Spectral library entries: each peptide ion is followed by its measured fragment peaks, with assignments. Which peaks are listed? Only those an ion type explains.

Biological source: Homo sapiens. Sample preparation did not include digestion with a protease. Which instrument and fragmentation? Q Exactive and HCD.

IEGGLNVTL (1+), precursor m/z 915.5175
> 72.081: 308 [Imm-V]
> 86.097: 631 [Imm-L/I]
> 228.134: 224 [internal GGL]
> 233.149: 253 [y2]
> 243.134: 257 [b2]
> 315.166: 141 [internal NVT]
> 327.203: 159 [internal LNV]
> 339.166: 136 [b4-H2O]
> 342.175: 220 [internal GGLN]
> 357.176: 466 [b4]
> 442.267: 294 [a5]
> 470.264: 204 [b5]
> 556.311: 136 [a6]
> 566.293: 149 [b6-H2O]
> 567.278: 601 [b6-NH3]
> 584.303: 472 [b6]
> 655.378: 357 [y7-H2O]
> 665.362: 178 [b7-H2O]
> 666.345: 362 [b7-NH3]
> 683.372: 999 [b7]
> 766.408: 189 [b8-H2O]
> 767.397: 222 [b8-NH3]
> 784.420: 219 [b8]
Conf.: 0.99

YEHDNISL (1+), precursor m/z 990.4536
> 86.097: 27 [Imm-L/I]
> 110.072: 165 [Imm-H]
> 230.079: 28 [internal DN]
> 253.093: 160 [internal HD]
> 267.108: 32 [internal EH]
> 343.162: 28 [internal DNI]
> 367.136: 93 [internal HDN]
> 382.138: 29 [internal EHD]
> 430.172: 312 [b3]
> 480.221: 184 [internal HDNI]
> 545.199: 354 [b4]
> 631.243: 73 [a5]
> 641.232: 26 [b5-H2O]
> 642.216: 126 [b5-NH3]
> 659.241: 590 [b5]
> 680.336: 26 [y6-H2O]
> 681.322: 40 [y6-NH3]
> 698.346: 398 [y6]
> 744.329: 349 [a6]
> 754.309: 60 [b6-H2O]
> 755.298: 140 [b6-NH3]
> 772.324: 999 [b6]
> 841.349: 152 [b7-H2O]
> 842.338: 106 [b7-NH3]
> 859.358: 180 [b7]
> 972.437: 81 [parent-H2O]
> 973.430: 131 [parent-NH3]
Conf.: 0.99

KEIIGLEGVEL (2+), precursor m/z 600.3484
> 84.045: 140 [Imm-E-H2O]
> 84.081: 177 [Imm-K-NH3]
> 86.097: 999 [Imm-L/I]
> 102.055: 222 [Imm-E]
> 129.102: 238 [internal GV-CO]
> 132.102: 381 [y1]
> 157.097: 52 [internal GV]
> 187.072: 44 [internal EG]
> 201.124: 64 [internal VE-CO]
> 229.119: 74 [internal VE]
> 240.134: 54 [b2-H2O]
> 243.134: 659 [y2-H2O]
> 258.144: 64 [b2]
> 261.145: 100 [y2]
> 286.141: 40 [internal EGV]
> 300.155: 59 [internal GLE]
> 371.228: 103 [b3]
> 484.313: 109 [b4]
> 541.337: 59 [b5]
> 654.420: 98 [b6]
> 783.460: 78 [b7]
> 840.484: 264 [b8]
> 911.557: 49 [a9]
> 939.551: 298 [b9]
> 1068.599: 131 [b10]
Conf.: 0.99

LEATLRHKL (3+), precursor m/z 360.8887
> 84.045: 71 [Imm-E-H2O]
> 84.081: 190 [Imm-K-NH3]
> 86.097: 999 [Imm-L/I]
> 102.055: 71 [Imm-E]
> 110.072: 53 [Imm-H]
> 132.102: 80 [y1]
> 215.139: 105 [a2]
> 243.134: 36 [b2]
> 260.197: 33 [y2]
> 384.248: 23 [y6 2+]
> 419.767: 89 [y7 2+]
> 466.283: 19 [b8-H2O 2+]
> 475.283: 76 [b8 2+]
> 484.290: 98 [y8 2+]
> 666.446: 15 [y5]
> 767.490: 16 [y6]
Conf.: 0.99

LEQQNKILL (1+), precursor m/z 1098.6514
> 84.081: 33 [Imm-K-NH3]
> 86.097: 26 [Imm-L/I]
> 101.071: 36 [Imm-Q]
> 243.148: 47 [internal NK]
> 257.125: 85 [internal QQ]
> 356.230: 36 [internal NKI]
> 371.202: 96 [internal QNK]
> 386.170: 21 [internal EQQ]
> 469.313: 29 [internal NKIL]
> 484.286: 24 [internal QNKI]
> 486.366: 98 [y4]
> 499.255: 161 [b4]
> 596.266: 68 [b5-NH3]
> 600.407: 83 [y5]
> 613.292: 163 [b5]
> 723.379: 26 [b6-H2O]
> 724.362: 132 [b6-NH3]
> 728.471: 28 [y6]
> 741.388: 277 [b6]
> 826.477: 74 [a7]
> 836.461: 230 [b7-H2O]
> 837.449: 197 [b7-NH3]
> 839.504: 46 [y7-NH3]
> 854.472: 999 [b7]
> 856.526: 52 [y7]
> 939.560: 38 [a8]
> 949.552: 27 [b8-H2O]
> 950.534: 79 [b8-NH3]
> 967.557: 528 [b8]
> 1081.634: 119 [parent-NH3]
Conf.: 0.99